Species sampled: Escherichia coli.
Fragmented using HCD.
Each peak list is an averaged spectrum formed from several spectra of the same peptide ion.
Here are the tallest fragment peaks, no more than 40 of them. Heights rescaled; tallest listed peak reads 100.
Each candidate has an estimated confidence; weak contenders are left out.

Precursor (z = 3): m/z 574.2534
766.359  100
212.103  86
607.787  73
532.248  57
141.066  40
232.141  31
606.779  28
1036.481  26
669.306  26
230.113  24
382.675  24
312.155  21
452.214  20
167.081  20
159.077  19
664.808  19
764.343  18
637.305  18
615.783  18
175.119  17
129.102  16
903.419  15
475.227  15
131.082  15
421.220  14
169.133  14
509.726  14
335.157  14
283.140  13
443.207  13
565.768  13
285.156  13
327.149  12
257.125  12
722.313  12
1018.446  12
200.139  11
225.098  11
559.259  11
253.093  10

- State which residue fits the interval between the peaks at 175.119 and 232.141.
  A residue mass of 57.021, that of glycine (G), matches the observed gap of 57.022.

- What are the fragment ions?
  766.359: y8
212.103: b3-H2O
607.787: y12++
532.248: y6
141.066: b2-H2O
232.141: y2
669.306: y7
230.113: b3
312.155: PVD internal
452.214: y9++
159.077: b2
664.808: y13++
175.119: y1
903.419: y9
475.227: y5
131.082: a2
509.726: y10++
335.157: y7++
443.207: y9-H2O++
1018.446: y10
225.098: DH-CO internal
559.259: y11++
253.093: DH internal

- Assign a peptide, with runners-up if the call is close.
  GTAM(+31.99)NPVDHPHGGGEGR, 99%

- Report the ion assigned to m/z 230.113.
  m/z 230.113, ion b3, the first 3 residues (GTA), charge 1+.

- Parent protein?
  Large ribosomal subunit protein uL2 (rplB, P60422), residues 222 to 238.

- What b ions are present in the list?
  b2 and b3.